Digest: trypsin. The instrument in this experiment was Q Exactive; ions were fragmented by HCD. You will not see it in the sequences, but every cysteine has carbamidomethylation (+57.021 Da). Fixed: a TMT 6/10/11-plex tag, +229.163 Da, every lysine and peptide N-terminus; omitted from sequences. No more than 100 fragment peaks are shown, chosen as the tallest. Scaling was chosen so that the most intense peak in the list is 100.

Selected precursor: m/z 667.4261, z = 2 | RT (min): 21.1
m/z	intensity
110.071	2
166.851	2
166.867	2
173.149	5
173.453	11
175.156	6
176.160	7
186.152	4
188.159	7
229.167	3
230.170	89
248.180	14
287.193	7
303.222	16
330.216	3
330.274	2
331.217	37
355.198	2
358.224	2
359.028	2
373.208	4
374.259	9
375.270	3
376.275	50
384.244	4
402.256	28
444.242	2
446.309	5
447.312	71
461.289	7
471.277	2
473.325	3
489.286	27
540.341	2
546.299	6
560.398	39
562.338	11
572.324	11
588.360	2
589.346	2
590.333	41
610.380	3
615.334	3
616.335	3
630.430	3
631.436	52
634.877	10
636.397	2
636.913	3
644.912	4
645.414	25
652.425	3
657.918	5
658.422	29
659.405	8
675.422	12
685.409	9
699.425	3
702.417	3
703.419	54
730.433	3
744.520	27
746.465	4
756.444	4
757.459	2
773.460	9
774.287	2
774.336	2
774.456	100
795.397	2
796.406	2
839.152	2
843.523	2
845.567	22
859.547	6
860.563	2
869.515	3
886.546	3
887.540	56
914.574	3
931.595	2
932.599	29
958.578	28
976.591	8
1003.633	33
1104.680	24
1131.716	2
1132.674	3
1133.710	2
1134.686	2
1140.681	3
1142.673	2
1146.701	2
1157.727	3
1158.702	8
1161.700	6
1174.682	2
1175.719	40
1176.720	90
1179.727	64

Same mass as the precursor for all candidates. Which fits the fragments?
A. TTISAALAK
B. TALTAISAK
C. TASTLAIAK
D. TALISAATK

Selected: C, TASTLAIAK. How many b and y ions match? 10 for A, 8 for B, 16 for C and 6 for D.

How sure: 99%
Explained peaks: 376.275 is y1, 447.312 is y2, 560.398 is y3, 631.436 is y4, 744.520 is y5, 845.567 is y6, 932.599 is y7, 1003.633 is y8, 331.217 is b1, 402.256 is b2, 489.286 is b3, 590.333 is b4, 703.419 is b5, 774.456 is b6, 887.540 is b7, 958.578 is b8, 384.244 is b2-H2O, 471.277 is b3-H2O, 572.324 is b4-H2O, 685.409 is b5-H2O, 756.444 is b6-H2O, 303.222 is a1, 374.259 is a2, 461.289 is a3, 562.338 is a4, 675.422 is a5, 746.465 is a6, 859.547 is a7, 658.422 is precursor-H2O(2+), 373.208 is ASTL internal, 230.170 is cleaved tag